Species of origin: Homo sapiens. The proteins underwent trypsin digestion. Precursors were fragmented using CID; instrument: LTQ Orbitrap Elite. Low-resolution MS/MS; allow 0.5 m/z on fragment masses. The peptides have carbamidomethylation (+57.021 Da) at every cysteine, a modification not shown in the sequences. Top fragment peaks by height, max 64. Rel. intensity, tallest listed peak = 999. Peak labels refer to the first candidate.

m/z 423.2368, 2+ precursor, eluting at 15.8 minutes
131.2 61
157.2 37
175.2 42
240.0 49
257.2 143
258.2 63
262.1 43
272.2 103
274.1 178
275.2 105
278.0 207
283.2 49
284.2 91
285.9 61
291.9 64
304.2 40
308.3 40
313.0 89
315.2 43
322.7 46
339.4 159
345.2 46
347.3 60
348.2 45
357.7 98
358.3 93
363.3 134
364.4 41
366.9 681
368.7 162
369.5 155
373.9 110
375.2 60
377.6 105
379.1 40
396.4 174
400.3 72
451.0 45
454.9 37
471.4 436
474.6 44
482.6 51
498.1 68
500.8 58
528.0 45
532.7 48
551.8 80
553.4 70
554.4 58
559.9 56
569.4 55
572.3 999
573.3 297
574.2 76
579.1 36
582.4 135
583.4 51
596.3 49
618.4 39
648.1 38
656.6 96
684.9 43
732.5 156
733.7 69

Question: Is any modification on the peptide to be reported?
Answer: None to report.

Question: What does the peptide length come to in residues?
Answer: 7 amino acid residues.

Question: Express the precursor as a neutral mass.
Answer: The value is 844.459 Da, the product of (m/z − 1.00728) and 2.

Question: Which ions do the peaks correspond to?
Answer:
157.2  y(1)-H2O
175.2  y(1)
257.2  b(2)-NH3
272.2  y(2)
274.1  b(2)
366.9  y(6)^2+
375.2  b(3)
400.3  y(3)
471.4  y(4)
572.3  y(5)
573.3  y(5) 13C
732.5  y(6)
733.7  y(6) 13C

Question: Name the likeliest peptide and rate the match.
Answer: ICTAKPR
Estimated probability: 99%

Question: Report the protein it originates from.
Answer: Antithrombin-III (SERPINC1, P01008), residues 39 to 45.

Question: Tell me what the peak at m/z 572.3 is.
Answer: m/z 572.3, ion y(5), the last 5 residues (TAKPR), charge 1+.

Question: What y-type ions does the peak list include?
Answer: y1, y2, y3, y4, y5 and y6.

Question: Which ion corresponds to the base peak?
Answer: The identity of the m/z 572.3 peak is y(5): the last 5 residues (TAKPR), charge 1+.